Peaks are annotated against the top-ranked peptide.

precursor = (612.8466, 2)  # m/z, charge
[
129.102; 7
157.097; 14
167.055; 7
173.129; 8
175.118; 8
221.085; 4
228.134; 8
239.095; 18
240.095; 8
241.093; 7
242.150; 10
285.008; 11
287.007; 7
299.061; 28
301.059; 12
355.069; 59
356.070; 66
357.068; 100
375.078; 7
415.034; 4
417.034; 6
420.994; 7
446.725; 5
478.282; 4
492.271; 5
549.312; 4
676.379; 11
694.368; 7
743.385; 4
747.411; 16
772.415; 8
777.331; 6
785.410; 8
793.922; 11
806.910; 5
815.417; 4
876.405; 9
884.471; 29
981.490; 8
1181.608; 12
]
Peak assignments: y1 at 175.118; b3 at 242.150; b5 at 478.282; y9 2+ at 492.271; b6 at 549.312; y6 at 676.379; b7-H2O at 694.368; y7 at 747.411; y8 at 884.471
Ranked matches:
- AAVVHAYGAPLR	90%
Modifications: none
Formula: C56H89N17O14
Precursor error: +0.9 ppm
Backbone bonds with an ion: 5 of 11
Observed mass: 1223.679 Da
Residues the ladder does not order: A1-V3, Y7-L11

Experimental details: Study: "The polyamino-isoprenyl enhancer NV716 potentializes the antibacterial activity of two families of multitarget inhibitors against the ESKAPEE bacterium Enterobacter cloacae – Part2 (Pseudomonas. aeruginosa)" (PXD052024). organism=Pseudomonas aeruginosa BWHPSA046. The proteins underwent trypsin digestion. The instrument was Q Exactive Plus. Charge deconvolution was applied to those fragments whose charge was readable.